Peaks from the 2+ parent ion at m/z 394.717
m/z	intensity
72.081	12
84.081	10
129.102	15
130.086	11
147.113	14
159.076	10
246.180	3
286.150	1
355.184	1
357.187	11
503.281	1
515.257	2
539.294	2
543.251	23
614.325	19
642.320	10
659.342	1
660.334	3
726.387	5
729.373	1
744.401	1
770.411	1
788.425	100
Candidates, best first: {"KNNLDGK": "50%", "KGAQDAAK": "10%", "other": "40%"}
The evidence is split between these peptides.
Neutral mass: 787.419 Da
Explained peaks under the best match:
147.11 y1+
660.33 y6+
357.19 b3+
642.32 b6+
129.10 y1-H2O+
130.09 y1-NH3+
614.33 a6+
788.43 p+
84.08 immonium K-NH3

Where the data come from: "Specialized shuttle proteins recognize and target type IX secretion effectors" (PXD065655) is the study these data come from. Sample: Flavobacterium johnsoniae. Sample details: strain: CJ1827 (streptomycin-resistant derivative of ATCC 17061); material: cell lysate; medium: Casitone Yeast Extract (CYE); extract: anti-GFP co-immunoprecipitation after DSSO cross-linking. Proteolysis was carried out with trypsin. Spectra from Q Exactive Plus. These are deconvoluted peaks, so an ion of higher charge, the precursor included, can appear at its 1+ m/z.